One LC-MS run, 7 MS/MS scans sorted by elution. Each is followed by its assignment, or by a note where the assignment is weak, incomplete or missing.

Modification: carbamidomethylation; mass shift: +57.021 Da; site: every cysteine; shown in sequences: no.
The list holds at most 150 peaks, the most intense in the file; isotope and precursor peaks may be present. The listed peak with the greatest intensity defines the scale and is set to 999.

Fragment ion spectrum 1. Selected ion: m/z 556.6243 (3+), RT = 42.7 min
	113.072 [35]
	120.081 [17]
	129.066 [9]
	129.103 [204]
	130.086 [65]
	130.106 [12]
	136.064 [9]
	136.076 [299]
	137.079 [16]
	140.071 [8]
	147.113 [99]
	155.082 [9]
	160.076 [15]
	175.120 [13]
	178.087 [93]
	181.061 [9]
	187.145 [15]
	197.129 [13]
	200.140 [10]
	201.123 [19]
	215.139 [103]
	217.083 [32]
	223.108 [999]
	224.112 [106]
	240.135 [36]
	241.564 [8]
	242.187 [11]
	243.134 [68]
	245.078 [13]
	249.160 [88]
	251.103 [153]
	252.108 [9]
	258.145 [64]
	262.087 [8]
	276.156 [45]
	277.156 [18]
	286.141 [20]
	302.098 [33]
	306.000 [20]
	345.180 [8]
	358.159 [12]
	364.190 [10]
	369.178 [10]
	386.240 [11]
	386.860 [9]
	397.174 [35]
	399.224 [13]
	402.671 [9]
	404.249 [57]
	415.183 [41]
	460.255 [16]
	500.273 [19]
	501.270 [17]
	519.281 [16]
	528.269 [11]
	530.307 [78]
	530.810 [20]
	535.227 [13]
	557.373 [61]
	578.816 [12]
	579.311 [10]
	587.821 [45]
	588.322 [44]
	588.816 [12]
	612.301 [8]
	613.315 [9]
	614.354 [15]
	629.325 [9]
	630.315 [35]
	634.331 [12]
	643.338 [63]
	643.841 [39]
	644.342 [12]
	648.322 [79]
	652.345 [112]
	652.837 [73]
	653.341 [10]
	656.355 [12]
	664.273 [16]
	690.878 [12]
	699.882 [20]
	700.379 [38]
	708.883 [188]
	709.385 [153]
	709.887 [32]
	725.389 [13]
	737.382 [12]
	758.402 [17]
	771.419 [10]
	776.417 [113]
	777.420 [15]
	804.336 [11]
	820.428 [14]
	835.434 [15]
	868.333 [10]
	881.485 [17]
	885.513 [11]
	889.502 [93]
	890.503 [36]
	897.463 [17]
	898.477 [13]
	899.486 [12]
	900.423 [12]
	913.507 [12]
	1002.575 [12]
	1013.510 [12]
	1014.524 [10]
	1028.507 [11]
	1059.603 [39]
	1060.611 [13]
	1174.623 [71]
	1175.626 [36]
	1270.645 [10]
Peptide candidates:
1) SYLEDGLLKEDKEK with an M+1 precursor - 99%
Peak labels: 147.113 -> y1+; 276.156 -> y2+; 404.249 -> y3+; 519.281 -> y4+; 648.322 -> y5+; 776.417 -> y6+; 889.502 -> y7+; 1002.575 -> y8+; 1059.603 -> y9+; 530.307 -> y9++; 1174.623 -> y10+; 587.821 -> y10++; 652.345 -> y11++; 708.883 -> y12++; 251.103 -> b2+; 364.190 -> b3+; 129.103 -> y1-H2O+; 130.086 -> y1-NH3+; 258.145 -> y2-H2O+; 386.240 -> y3-H2O+; 501.270 -> y4-H2O+; 630.315 -> y5-H2O+; 758.402 -> y6-H2O+; 578.816 -> y10-H2O++; 579.311 -> y10-NH3++; 643.338 -> y11-H2O++; 699.882 -> y12-H2O++; 700.379 -> y12-NH3++; 223.108 -> a2+; 215.139 -> internal-LE-CO; 217.083 -> internal-ED-CO; 242.187 -> internal-LK; 243.134 -> internal-LE; 245.078 -> internal-ED; 249.160 -> internal-YL-CO; 277.156 -> internal-YL; 286.141 -> internal-DGL; 302.098 -> internal-EDG; 358.159 -> internal-LED; 399.224 -> internal-DGLL; 415.183 -> internal-LEDG; 136.076 -> imm Y; 130.106 -> y1-H2O+ M+1; 137.079 -> imm Y M+1; 224.112 -> a2+ M+1; 252.108 -> b2+ M+1; 530.810 -> y9++ M+1; 588.322 -> y10++ M+1; 643.841 -> y11-H2O++ M+1; 644.342 -> y11-H2O++ M+2; 709.385 -> y12++ M+1; 709.887 -> y12++ M+2; 777.420 -> y6+ M+1; 890.503 -> y7+ M+1; 1060.611 -> y9+ M+1; 1175.626 -> y10+ M+1

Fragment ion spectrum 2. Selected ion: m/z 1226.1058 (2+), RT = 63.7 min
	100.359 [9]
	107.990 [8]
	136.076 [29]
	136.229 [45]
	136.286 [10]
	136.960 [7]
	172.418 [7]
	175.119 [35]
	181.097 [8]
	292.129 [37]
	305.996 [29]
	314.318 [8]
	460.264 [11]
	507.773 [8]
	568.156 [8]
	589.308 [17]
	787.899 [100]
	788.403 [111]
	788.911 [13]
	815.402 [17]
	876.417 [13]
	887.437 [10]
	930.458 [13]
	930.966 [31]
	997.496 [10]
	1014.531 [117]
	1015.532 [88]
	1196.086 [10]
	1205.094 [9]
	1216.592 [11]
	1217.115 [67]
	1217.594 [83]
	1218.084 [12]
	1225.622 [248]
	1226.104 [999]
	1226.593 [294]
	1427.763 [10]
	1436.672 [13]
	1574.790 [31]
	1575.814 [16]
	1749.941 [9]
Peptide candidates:
1) YQLGEAVDFANIDKAPEERER with an M+1 precursor - 90%
Peak labels: 175.119 -> y1+; 460.264 -> y3+; 589.308 -> y4+; 815.402 -> y6+; 1014.531 -> y8+; 1574.790 -> y13+; 787.899 -> y13++; 930.458 -> y16++; 292.129 -> b2+; 876.417 -> b8+; 1436.672 -> b13+; 997.496 -> y8-NH3+; 1216.592 -> parent-H2O++; 136.076 -> imm Y; 788.403 -> y13++ M+1; 788.911 -> y13++ M+2; 930.966 -> y16++ M+1; 1015.532 -> y8+ M+1

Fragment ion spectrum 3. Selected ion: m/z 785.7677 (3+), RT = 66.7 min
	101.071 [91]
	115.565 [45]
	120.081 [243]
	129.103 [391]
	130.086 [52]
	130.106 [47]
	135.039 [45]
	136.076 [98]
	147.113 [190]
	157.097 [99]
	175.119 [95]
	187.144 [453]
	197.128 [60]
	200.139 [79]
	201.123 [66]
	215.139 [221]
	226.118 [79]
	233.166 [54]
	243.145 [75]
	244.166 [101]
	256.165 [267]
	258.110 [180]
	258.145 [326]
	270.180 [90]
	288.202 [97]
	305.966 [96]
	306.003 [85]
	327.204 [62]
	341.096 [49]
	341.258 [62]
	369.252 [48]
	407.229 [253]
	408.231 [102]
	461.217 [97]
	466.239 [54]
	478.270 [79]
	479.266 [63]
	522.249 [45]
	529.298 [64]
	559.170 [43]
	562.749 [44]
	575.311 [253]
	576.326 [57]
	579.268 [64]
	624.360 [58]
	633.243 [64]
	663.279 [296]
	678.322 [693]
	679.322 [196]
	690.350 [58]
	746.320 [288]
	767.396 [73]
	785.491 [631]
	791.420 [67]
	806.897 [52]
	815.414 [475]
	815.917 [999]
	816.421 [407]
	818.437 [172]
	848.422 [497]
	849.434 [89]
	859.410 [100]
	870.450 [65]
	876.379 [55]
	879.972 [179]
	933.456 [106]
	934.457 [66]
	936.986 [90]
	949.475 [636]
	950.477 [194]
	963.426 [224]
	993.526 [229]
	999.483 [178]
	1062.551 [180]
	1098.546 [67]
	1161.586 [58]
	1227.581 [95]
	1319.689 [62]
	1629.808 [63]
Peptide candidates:
1) VGVLLN(+0.98)KPPFQNIDKDTGELR with an M+1 precursor - 55%
2) VGVLLNKPPFQNIDKDTGELR with an M+2 precursor - 25%
3) VGVLLNKPPFQN(+0.98)IDKDTGELR with an M+1 precursor - 10%
The 1 Da shift has two readings: isotope or deamidation.
Peak labels (top candidate): 175.119 -> y1+; 288.202 -> y2+; 575.311 -> y5+; 690.350 -> y6+; 818.437 -> y7+; 933.456 -> y8+; 1629.808 -> y14+; 815.414 -> y14++; 936.986 -> y16++; 993.526 -> y17++; 157.097 -> b2+; 256.165 -> b3+; 369.252 -> b4+; 806.897 -> y14-NH3++; 870.450 -> y15-H2O++; 129.103 -> a2+; 270.180 -> internal-GVL; 101.071 -> imm Q; 120.081 -> imm F; 130.106 -> a2+ M+1; 815.917 -> y14++ M+1; 816.421 -> y14++ M+2; 934.457 -> y8+ M+1

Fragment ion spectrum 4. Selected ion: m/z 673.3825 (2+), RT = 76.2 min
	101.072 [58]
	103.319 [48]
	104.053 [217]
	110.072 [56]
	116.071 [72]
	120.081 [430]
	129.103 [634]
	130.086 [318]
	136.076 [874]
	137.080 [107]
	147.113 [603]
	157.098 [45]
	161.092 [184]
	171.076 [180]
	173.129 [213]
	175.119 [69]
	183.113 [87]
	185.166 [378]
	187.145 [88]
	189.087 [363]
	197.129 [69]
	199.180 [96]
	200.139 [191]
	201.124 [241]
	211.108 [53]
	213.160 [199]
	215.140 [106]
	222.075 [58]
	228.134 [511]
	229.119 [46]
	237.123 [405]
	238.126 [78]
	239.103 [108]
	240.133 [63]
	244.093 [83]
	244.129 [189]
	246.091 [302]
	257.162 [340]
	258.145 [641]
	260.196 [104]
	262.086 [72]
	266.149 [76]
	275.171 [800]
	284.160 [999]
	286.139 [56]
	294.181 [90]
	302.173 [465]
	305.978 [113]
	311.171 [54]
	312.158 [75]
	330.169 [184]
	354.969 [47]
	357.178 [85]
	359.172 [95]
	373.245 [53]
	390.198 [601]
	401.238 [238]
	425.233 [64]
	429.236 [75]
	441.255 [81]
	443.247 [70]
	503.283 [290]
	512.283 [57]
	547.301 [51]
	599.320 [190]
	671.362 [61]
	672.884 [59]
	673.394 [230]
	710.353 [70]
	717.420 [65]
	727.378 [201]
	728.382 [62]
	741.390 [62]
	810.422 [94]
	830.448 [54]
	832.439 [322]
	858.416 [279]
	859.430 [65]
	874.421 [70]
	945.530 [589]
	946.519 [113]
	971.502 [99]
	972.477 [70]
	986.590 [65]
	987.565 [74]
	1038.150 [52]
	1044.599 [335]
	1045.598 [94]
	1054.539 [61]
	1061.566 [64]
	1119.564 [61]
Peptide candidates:
1) TSIVIDTILN(+0.98)QK - 99%
Peak labels: 147.113 -> y1+; 275.171 -> y2+; 390.198 -> y3+; 503.283 -> y4+; 717.420 -> y6+; 832.439 -> y7+; 945.530 -> y8+; 1044.599 -> y9+; 189.087 -> b2+; 302.173 -> b3+; 401.238 -> b4+; 129.103 -> y1-H2O+; 130.086 -> y1-NH3+; 257.162 -> y2-H2O+; 258.145 -> y2-NH3+; 171.076 -> b2-H2O+; 284.160 -> b3-H2O+; 161.092 -> a2+; 373.245 -> a4+; 173.129 -> internal-SI-CO; 183.113 -> internal-SI-H2O; 185.166 -> internal-IV-CO; 187.145 -> internal-TI-CO; 197.129 -> internal-TI-H2O; 201.124 -> internal-SI; 213.160 -> internal-IV; 215.140 -> internal-TI; 229.119 -> internal-ID; 244.093 -> internal-N(+0.98)Q; 312.158 -> internal-IDT-H2O; 330.169 -> internal-IDT; 357.178 -> internal-LN(+0.98)Q; 429.236 -> internal-VIDT; 443.247 -> internal-IDTI; 101.072 -> imm Q; 1045.598 -> y9+ M+1

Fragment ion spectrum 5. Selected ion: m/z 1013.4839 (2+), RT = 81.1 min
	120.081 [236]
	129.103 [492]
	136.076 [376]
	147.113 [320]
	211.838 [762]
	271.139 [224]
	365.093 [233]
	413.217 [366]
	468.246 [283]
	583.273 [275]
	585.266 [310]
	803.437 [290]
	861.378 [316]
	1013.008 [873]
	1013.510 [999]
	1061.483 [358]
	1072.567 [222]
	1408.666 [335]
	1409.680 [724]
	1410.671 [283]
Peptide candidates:
1) GTTGTQASFLSLFEGDHEK with an M+1 precursor - 90%
Peak labels: 147.113 -> y1+; 413.217 -> y3+; 585.266 -> y5+; 861.378 -> y7+; 1061.483 -> y9+; 1408.666 -> y12+; 129.103 -> y1-H2O+; 120.081 -> imm F; 1409.680 -> y12+ M+1

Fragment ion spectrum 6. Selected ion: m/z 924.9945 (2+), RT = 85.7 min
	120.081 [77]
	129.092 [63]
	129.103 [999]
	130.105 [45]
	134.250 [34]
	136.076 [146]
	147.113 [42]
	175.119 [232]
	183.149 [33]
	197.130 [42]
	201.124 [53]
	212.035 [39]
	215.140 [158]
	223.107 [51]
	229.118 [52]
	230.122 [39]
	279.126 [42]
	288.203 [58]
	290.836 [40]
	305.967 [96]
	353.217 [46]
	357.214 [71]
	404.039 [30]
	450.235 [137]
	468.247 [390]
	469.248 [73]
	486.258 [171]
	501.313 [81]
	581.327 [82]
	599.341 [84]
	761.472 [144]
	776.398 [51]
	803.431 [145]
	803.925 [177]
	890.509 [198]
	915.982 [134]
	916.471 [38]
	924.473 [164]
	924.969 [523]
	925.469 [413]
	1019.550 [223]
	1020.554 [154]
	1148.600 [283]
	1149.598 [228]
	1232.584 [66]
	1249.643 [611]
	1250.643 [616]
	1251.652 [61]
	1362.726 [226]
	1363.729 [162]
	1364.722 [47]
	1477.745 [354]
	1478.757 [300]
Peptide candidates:
1) ELKDITEEEFLNVIR with an M+1 precursor - 99%
Peak labels: 175.119 -> y1+; 288.203 -> y2+; 501.313 -> y4+; 761.472 -> y6+; 890.509 -> y7+; 1019.550 -> y8+; 1148.600 -> y9+; 1249.643 -> y10+; 1362.726 -> y11+; 1477.745 -> y12+; 803.431 -> y13++; 486.258 -> b4+; 599.341 -> b5+; 353.217 -> b3-H2O+; 468.247 -> b4-H2O+; 581.327 -> b5-H2O+; 215.140 -> a2+; 915.982 -> parent-NH3++; 201.124 -> internal-DI-CO; 229.118 -> internal-DI; 357.214 -> internal-LKD; 120.081 -> imm F; 469.248 -> b4-H2O+ M+1; 1020.554 -> y8+ M+1; 1149.598 -> y9+ M+1; 1250.643 -> y10+ M+1; 1251.652 -> y10+ M+2; 1363.729 -> y11+ M+1; 1364.722 -> y11+ M+2; 1478.757 -> y12+ M+1

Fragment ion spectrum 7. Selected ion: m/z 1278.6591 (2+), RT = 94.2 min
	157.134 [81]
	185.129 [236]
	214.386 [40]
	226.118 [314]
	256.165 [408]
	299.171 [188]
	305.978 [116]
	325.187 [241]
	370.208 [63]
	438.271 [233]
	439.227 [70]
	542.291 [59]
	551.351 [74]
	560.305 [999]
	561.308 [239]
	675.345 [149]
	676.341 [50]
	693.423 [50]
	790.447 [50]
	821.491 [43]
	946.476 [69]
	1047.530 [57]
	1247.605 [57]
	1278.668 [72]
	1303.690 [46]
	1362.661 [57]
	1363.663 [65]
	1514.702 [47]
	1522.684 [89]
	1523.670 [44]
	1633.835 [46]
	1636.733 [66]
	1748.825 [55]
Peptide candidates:
1) ALALNPQVLLCDEATSALDPNTTK with an M+1 precursor - 90%
Peak labels: 560.305 -> y5+; 946.476 -> y9+; 1047.530 -> y10+; 1247.605 -> y12+; 1362.661 -> y13+; 1522.684 -> y14+; 1748.825 -> y16+; 185.129 -> b2+; 256.165 -> b3+; 542.291 -> y5-H2O+; 790.447 -> b8-NH3+; 157.134 -> a2+; 226.118 -> internal-PQ; 299.171 -> internal-ALN; 325.187 -> internal-LNP; 438.271 -> internal-PQVL; 439.227 -> internal-NPQV; 551.351 -> internal-PQVLL; 561.308 -> y5+ M+1; 1363.663 -> y13+ M+1

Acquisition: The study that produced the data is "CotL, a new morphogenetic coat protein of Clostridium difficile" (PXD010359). The biological source of the sample is Clostridioides difficile 630. Conditions of this sample: strain: 630; material: spores; extract: total spore proteins, urea 8 M. The peptides result from digestion with trypsin. Instrument: Q Exactive HF (fragmentation by HCD).